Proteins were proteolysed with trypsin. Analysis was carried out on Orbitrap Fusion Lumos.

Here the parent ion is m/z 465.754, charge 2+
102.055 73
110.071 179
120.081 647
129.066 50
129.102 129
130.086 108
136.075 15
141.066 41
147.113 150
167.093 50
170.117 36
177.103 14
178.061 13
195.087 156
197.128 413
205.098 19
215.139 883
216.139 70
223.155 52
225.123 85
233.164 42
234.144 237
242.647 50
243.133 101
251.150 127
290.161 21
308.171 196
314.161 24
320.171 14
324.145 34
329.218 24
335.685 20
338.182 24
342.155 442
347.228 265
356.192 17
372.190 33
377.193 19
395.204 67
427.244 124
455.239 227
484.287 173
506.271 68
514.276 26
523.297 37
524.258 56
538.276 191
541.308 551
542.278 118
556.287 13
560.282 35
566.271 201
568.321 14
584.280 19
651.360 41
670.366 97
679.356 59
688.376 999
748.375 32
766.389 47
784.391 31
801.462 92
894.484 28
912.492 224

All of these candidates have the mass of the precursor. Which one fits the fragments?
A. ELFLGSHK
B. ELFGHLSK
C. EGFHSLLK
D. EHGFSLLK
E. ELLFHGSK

B, namely ELFGHLSK.

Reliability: high
Labelled peaks: y(1) at 147.113 | y(2) at 234.144 | y(3) at 347.228 | y(4) at 484.287 | y(4)^2+ at 242.647 | y(5) at 541.308 | y(6) at 688.376 | y(7) at 801.462 | b(2) at 243.133 | b(5) at 584.280 | b(7) at 784.391 | y(1)-18 at 129.102 | y(1)-17 at 130.086 | y(3)-18 at 329.218 | y(5)-18 at 523.297 | y(6)-18 at 670.366 | y(6)-18^2+ at 335.685 | b(2)-18 at 225.123 | b(3)-18 at 372.190 | b(5)-18 at 566.271 | b(6)-18 at 679.356 | b(7)-18 at 766.389 | a(1) at 102.055 | a(2) at 215.139 | a(5) at 556.287 | internal GH-28 at 167.093 | internal FG-28 at 177.103 | internal GH at 195.087 | internal FG at 205.098 | internal HL-28 at 223.155 | internal HL at 251.150 | internal GHL at 308.171 | internal HLS-18 at 320.171 | internal HLS at 338.182 | internal FGH at 342.155 | internal GHLS at 395.204 | internal LFGH at 455.239 | immonium H at 110.071 | immonium F at 120.081